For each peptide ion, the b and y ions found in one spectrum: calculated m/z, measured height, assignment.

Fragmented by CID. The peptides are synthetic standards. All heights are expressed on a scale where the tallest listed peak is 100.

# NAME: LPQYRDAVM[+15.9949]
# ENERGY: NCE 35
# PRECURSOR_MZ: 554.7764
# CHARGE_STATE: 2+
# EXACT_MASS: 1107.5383
498.234: 100 y8++ | 943.500: 23 b8+
770.350: 14 y6+ | 898.409: 14 y7+
449.708: 8 y7++ | 166.053: 7 y1+
472.253: 7 b8++ | 844.431: 6 b7+
607.287: 5 y5+ | 773.394: 5 b6+
265.122: 4 y2+ | 211.144: 3 b2+
329.687: 3 b5++ | 658.367: 3 b5+
336.159: 2 y3+ | 422.719: 2 b7++
451.186: 2 y4+ | 502.266: 2 b4+
995.461: 2 y8+ | 339.203: 1 b3+

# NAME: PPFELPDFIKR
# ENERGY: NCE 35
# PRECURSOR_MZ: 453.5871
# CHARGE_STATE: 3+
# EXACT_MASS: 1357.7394
282.187: 100 y4++ | 631.351: 79 y10++
796.388: 43 b7+ | 584.308: 38 b5+
444.769: 37 y7++ | 582.824: 35 y9++
303.214: 34 y2+ | 388.227: 32 y6++
416.298: 29 y3+ | 775.446: 25 y6+
563.366: 19 y4+ | 509.290: 16 y8++
471.224: 15 b4+ | 678.393: 13 y5+
175.119: 10 y1+ | 339.700: 10 y5++
943.456: 6 b8+ | 592.821: 4 b10++
888.530: 4 y7+ | 1017.573: 4 y8+
195.113: 3 b2+ | 208.653: 3 y3++
342.181: 3 b3+

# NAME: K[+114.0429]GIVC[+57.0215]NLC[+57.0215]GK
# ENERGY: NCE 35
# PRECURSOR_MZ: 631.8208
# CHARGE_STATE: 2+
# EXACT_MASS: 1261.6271
850.391: 100 y7+ | 751.323: 95 y6+
413.251: 60 b3+ | 512.319: 53 b4+
963.475: 30 y8+ | 364.165: 24 y3+
591.292: 22 y5+ | 899.477: 20 b7+
1059.507: 18 b8+ | 1020.497: 17 y9+
300.167: 16 b2+ | 672.350: 12 b5+
477.249: 11 y4+ | 204.134: 7 y2+
786.393: 6 b6+ | 1116.529: 5 b9+
530.257: 2 b8++ | 558.768: 2 b9++